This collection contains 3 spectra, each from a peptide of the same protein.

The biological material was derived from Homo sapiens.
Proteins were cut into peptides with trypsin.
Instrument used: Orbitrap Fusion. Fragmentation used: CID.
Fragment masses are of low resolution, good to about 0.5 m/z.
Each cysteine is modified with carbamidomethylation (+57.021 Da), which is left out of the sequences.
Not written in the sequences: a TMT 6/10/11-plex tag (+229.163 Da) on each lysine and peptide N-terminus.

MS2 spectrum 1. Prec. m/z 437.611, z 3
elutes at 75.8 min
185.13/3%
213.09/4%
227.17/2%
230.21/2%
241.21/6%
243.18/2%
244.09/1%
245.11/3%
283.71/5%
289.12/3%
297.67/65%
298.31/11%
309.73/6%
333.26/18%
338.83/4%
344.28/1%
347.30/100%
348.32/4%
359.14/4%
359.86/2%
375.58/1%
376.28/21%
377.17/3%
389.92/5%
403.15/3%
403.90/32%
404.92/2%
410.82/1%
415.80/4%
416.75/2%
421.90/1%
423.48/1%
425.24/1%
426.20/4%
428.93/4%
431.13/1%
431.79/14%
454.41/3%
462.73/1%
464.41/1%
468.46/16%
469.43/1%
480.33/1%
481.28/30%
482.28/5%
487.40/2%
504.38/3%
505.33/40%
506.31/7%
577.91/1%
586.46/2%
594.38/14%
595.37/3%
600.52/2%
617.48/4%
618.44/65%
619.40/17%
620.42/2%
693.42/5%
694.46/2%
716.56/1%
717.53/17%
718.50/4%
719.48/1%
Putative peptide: NHLVLEK
P(correct): 99%
Peak assignments: 297.67 b3++, 309.73 y3++, 347.30 b4++, 376.28 y1, 377.17 y1 13C, 403.90 b5++, 415.80 y5++, 431.79 precursor-H2O+++, 468.46 b6++, 481.28 b2, 482.28 b2 13C, 505.33 y2, 506.31 y2 13C, 594.38 b3, 595.37 b3 13C, 618.44 y3, 619.40 y3 13C, 693.42 b4, 694.46 b4 13C, 717.53 y4, 718.50 y4 13C

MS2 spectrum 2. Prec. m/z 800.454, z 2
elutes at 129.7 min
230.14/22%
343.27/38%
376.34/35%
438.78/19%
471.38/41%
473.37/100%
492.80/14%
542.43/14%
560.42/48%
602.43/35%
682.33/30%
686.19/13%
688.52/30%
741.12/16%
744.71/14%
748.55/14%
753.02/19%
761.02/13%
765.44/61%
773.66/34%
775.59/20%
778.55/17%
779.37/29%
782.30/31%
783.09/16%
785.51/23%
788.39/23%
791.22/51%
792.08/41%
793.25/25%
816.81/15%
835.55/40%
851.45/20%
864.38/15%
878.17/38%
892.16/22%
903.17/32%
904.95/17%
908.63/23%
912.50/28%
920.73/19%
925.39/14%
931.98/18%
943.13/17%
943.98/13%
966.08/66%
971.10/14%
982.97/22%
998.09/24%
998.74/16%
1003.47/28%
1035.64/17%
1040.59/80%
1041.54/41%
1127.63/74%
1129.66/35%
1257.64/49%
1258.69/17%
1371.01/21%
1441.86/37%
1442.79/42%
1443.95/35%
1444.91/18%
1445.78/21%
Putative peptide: LQMYFQSPK
P(correct): 99%
Peak assignments: 343.27 b1, 376.34 y1, 471.38 b2, 473.37 y2, 542.43 y3-H2O, 560.42 y3, 602.43 b3, 688.52 y4, 765.44 b4, 791.22 precursor-H2O++, 835.55 y5, 912.50 b5, 998.74 y6, 1040.59 b6, 1041.54 b6 13C, 1127.63 b7, 1129.66 y7, 1257.64 y8, 1258.69 y8 13C

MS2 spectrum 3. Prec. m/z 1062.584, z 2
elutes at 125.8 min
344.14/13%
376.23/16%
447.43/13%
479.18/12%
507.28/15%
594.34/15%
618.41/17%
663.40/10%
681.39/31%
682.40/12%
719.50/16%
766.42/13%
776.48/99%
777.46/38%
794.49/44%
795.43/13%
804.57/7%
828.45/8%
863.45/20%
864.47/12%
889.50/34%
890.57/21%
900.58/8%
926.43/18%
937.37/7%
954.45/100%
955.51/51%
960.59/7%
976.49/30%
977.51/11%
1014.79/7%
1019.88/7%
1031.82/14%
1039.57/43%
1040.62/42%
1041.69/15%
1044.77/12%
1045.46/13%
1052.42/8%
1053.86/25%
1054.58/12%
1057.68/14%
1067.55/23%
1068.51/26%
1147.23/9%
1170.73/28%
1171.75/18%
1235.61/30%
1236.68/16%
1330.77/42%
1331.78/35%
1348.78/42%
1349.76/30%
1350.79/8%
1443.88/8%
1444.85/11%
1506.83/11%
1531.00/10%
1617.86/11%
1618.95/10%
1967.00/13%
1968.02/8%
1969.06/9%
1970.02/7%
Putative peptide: NYSSICLPAIGTGNAK
P(correct): 99%
Peak assignments: 344.14 b1, 376.23 y1, 447.43 y2, 479.18 a2, 507.28 b2, 594.34 b3, 618.41 y4, 663.40 b4-H2O, 681.39 b4, 682.40 b4 13C, 719.50 y5, 766.42 a5, 776.48 y6, 777.46 y6 13C, 794.49 b5, 795.43 b5 13C, 889.50 y7, 890.57 y7 13C, 926.43 a6, 937.37 b6-NH3, 954.45 b6, 955.51 b6 13C, 960.59 y8, 1039.57 a7, 1053.86 precursor-H2O++, 1057.68 y9, 1067.55 b7, 1170.73 y10, 1171.75 y10 13C, 1235.61 b9, 1236.68 b9 13C, 1330.77 y11, 1331.78 y11 13C, 1348.78 b10, 1349.76 b10 13C, 1443.88 y12, 1506.83 b12, 1531.00 y13, 1617.86 y14, 1618.95 y14 13C

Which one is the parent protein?
Protein mono-ADP-ribosyltransferase PARP14 (PARP14, Q460N5).